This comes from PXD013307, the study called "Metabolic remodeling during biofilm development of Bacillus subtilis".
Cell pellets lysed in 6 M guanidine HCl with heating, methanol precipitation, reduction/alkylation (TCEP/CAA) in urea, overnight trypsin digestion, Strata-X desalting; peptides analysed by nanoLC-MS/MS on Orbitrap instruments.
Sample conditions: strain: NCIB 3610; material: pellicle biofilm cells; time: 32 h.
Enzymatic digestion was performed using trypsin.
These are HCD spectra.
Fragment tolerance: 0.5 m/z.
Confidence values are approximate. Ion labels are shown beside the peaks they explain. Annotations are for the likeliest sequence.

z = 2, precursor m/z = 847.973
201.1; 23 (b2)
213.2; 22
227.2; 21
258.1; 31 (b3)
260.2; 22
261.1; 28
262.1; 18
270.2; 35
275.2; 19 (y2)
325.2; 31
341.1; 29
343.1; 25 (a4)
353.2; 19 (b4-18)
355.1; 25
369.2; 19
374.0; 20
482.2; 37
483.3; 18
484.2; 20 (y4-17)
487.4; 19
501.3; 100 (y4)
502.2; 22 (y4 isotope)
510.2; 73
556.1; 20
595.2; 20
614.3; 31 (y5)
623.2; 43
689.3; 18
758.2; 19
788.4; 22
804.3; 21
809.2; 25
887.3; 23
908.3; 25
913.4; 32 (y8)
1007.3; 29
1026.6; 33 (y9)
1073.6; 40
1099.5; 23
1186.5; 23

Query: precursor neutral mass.
The neutral mass is 1693.931 Da, from (m/z − 1.00728) × 2.

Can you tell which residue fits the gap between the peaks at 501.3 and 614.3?
Gap: 113.0 | Match: leucine or isoleucine (L/I) | Residue mass: 113.1

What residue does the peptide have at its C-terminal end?
Lysine, K.

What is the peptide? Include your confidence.
EAGIANIIAEVLPEQK
Conf.: very high, 99%